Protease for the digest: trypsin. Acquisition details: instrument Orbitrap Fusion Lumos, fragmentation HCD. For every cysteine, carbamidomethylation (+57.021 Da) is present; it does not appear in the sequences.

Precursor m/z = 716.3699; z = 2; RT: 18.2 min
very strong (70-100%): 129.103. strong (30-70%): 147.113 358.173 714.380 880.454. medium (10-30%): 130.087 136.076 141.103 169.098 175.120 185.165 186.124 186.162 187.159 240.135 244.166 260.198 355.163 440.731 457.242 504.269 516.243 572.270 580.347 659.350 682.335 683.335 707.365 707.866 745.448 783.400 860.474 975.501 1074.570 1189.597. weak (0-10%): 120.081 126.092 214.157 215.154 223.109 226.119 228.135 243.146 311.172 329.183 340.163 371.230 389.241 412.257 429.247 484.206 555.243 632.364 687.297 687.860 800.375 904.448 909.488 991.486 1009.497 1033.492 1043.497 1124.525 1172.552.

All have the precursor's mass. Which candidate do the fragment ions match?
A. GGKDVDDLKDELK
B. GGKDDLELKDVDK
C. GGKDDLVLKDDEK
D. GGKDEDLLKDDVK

The peptide is GGKDVDDLKDELK (A). b and y ions matched: 20 for A, 7 for B, 7 for C and 7 for D.

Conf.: 0.99
Peak annotations:
- y1-H2O, 129.103
- b4, 358.173
- y1, 147.113
- y8, 975.501
- y2, 260.198
- b5, 457.242
- y10, 1189.597
- y1-NH3, 130.087
- y9, 1074.570
- y7, 860.474
- y4, 504.269
- y6, 745.448
- precursor-NH3^2, 707.866
- precursor-H2O^2, 707.365
- y11^2, 659.350
- b6, 572.270
- b6-NH3, 555.243
- b4-H2O, 340.163
- b3, 243.146
- b11, 1172.552
- b7, 687.297
- a5, 429.247
- y5, 632.364
- b8, 800.375
- b10, 1043.497
- y3, 389.241
- y3-H2O, 371.230
- b3-NH3, 226.119
- y12^2, 687.860